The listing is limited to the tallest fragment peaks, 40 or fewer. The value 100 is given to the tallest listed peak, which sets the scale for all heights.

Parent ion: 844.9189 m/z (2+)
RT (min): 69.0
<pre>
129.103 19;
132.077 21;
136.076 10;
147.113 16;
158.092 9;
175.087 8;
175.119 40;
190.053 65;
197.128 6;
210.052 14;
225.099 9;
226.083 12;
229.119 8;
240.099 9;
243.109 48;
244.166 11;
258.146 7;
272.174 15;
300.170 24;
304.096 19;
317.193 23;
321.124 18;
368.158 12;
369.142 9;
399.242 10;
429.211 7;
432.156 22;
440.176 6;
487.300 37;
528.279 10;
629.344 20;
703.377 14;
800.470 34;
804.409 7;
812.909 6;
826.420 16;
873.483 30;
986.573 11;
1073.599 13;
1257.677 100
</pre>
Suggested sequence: (+42.01)-M(+15.99)NQPSSLGLTDSRPK (firm, 99%)
PTMs: acetylation on the N-terminus and oxidation on M1
Elemental formula: C69H117N21O26S
Theoretical neutral mass: 1687.8199 Da
Share of listed intensity explained: 58%
Backbone bonds with an ion: 10 of 14
Protein: Nicotinic receptor-associated protein 1 (gem-4, Q22422)
Organism: Caenorhabditis elegans
Observed mass: 1687.823 Da
Order not shown by the fragments: P4-S5, G8-L9, T10-D11, S12-R13
Marked peaks: y1-H2O (129.103); y1 (147.113); b1 (190.053); b2-CH4SO (240.099); int. NQ (243.109); y2 (244.166); int. SLG (258.146); b2 (304.096); b3-CH4SO (368.158); b3 (432.156); y4 (487.300); y12²⁺ (629.344); y6 (703.377); y8 (873.483); y9 (986.573); y10 (1073.599); y12 (1257.677)

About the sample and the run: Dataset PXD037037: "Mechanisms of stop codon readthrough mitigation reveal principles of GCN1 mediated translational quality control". Organisms in this study: Caenorhabditis elegans and Homo sapiens. The protease here was trypsin. Fragment spectra were generated by HCD and measured on Q Exactive HF.